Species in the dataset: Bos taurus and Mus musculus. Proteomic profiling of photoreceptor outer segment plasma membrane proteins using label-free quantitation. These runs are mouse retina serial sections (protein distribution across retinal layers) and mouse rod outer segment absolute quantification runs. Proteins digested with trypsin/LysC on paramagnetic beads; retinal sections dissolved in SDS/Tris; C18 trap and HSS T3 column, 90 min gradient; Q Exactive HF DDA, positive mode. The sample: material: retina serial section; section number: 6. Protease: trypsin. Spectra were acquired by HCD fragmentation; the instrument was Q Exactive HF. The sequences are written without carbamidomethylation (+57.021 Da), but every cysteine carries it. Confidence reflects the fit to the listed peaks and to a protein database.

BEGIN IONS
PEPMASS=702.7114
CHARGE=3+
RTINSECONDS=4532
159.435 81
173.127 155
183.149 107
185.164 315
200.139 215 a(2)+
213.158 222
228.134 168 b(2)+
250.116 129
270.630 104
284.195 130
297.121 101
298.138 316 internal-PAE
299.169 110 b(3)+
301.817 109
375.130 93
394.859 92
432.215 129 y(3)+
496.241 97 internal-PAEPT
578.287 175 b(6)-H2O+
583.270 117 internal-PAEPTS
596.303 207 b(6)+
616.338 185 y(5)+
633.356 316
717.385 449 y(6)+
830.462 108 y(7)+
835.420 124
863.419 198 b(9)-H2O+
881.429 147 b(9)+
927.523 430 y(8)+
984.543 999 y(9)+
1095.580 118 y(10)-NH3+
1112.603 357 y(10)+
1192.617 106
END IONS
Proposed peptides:
- QVAPAEPTSIQGPLTALQER (very high, 99%)
Elemental formula: C91H152N26O31; Precursor mass error: +0.3 ppm; Matched intensity: 67%; Bonds covered: 11 of 19; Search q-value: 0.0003; Protein's organism: Mus musculus; Precursor neutral mass: 2105.112 Da